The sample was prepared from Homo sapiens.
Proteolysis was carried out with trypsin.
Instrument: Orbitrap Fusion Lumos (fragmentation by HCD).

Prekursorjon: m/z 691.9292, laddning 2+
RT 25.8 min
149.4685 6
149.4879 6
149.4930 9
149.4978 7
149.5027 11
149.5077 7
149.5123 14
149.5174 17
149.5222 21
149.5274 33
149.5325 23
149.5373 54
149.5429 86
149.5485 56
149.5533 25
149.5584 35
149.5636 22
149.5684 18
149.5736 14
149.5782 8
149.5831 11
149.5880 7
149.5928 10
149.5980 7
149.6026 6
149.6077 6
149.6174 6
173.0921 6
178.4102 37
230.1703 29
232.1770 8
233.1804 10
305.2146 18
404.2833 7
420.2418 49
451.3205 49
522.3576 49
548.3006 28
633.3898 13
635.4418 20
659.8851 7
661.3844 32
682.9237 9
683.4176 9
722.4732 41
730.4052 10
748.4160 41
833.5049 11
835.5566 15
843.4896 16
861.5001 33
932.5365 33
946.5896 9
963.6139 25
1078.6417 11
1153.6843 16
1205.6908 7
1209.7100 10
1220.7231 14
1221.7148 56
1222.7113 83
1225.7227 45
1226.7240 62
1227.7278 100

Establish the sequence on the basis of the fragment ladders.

The uncharged mass of the precursor at m/z 691.9292 (2+) is 1381.844 Da.

Reading from the C-terminal end, the y series starts at water plus a proton (19.018):
y1 451.3205: +432.3027 = K(+304.21)
y2 522.3576: +71.0371 = A
y3 635.4418: +113.0842 = L/I
y4 722.4732: +87.0314 = S
y5 835.5566: +113.0834 = L/I
y6 963.6139: +128.0573 = Q
Final y -> MH+: 419.24 = D with the terminal +304.21

In the b series, reading runs from the N-terminus and begins at a proton (1.007):
b1 420.2418: +419.2345 = D with the terminal +304.21
b2 548.3006: +128.0588 = Q
b3 661.3844: +113.0838 = L/I
b4 748.4160: +87.0316 = S
b5 861.5001: +113.0841 = L/I
b6 932.5365: +71.0364 = A
Interval from the last b ion to the full peptide (MH+ less H2O): 432.30 = K(+304.21)

Answer: the peptide is (+304.21)-DQLSIAK(+304.21), with calculated mass 1381.843 Da. These steps cannot tell L from I.

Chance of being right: 0.99
Assignments: cleaved tag at 305.2146, b1 at 420.2418, y1 at 451.3205, y2 at 522.3576, b2 at 548.3006, a3 at 633.3898, y3 at 635.4418, b3 at 661.3844, parent-H2O^2 at 682.9237, parent-NH3^2 at 683.4176, y4 at 722.4732, b4-H2O at 730.4052, b4 at 748.4160, a5 at 833.5049, y5 at 835.5566, b5-H2O at 843.4896, b5 at 861.5001, b6 at 932.5365, y6-NH3 at 946.5896, y6 at 963.6139